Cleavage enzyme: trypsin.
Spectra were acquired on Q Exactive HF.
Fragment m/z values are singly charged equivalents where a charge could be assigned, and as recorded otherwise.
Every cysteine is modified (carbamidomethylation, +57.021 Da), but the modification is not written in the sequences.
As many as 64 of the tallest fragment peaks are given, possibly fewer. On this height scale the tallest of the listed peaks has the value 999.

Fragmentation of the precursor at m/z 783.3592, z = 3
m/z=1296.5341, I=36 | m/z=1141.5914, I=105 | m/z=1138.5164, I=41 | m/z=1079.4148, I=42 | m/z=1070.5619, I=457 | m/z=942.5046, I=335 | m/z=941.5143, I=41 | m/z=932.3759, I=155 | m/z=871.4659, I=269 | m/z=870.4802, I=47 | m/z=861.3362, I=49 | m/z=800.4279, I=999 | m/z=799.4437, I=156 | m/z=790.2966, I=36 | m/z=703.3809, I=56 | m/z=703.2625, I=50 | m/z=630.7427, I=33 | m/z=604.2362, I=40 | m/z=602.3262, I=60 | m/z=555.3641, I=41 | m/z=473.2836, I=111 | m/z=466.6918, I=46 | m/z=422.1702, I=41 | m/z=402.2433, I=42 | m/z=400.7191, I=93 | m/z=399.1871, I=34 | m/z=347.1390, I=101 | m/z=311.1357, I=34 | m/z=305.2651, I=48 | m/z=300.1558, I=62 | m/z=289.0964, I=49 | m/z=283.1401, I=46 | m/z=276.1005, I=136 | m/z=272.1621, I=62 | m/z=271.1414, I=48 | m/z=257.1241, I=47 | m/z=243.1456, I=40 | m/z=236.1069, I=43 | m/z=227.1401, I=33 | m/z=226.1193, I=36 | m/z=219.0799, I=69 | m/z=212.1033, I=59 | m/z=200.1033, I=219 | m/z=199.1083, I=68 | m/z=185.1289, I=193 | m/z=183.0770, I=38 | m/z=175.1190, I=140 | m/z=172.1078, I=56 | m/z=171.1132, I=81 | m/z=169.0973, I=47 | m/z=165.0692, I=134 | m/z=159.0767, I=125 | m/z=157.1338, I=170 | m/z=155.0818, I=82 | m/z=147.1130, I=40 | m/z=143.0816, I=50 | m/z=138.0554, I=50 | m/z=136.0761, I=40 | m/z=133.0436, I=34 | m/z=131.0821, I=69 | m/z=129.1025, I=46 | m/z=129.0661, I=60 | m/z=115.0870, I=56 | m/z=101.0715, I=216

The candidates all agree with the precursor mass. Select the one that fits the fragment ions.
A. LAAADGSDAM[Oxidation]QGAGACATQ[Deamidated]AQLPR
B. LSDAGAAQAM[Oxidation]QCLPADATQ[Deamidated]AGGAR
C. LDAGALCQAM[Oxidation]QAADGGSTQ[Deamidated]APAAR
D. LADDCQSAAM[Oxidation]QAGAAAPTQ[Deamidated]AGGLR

LADDCQSAAM[Oxidation]QAGAAAPTQ[Deamidated]AGGLR, option D. Compare the matched b and y ions: 2 for A, 1 for B, 3 for C and 18 for D.

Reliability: 0.99
Peak assignments:
* 101.0715 = Imm-Q
* 115.0870 = int AA-CO
* 129.0661 = int AG
* 131.0821 = int SA-CO
* 133.0436 = Imm-C(cam)
* 143.0816 = int AA
* 157.1338 = a2
* 159.0767 = int SA
* 169.0973 = int AP
* 171.1132 = int GL
* 172.1078 = int QA-CO
* 175.1190 = y1
* 185.1289 = b2
* 199.1083 = int PT
* 200.1033 = int QA
* 219.0799 = int AM[Oxidation]
* 257.1241 = int QAG
* 271.1414 = int AGAA
* 272.1621 = a3
* 276.1005 = int M[Oxidation]Q
* 289.0964 = int CQ
* 300.1558 = b3
* 347.1390 = int AM[Oxidation]Q
* 399.1871 = int APTQ[Deamidated]
* 400.7191 = y8++
* 402.2433 = y4
* 473.2836 = y5
* 602.3262 = y6
* 703.2625 = b6
* 703.3809 = y7
* 790.2966 = b7
* 800.4279 = y8
* 861.3362 = b8
* 871.4659 = y9
* 932.3759 = b9
* 942.5046 = y10
* 1070.5619 = y12
* 1079.4148 = b10
* 1141.5914 = y13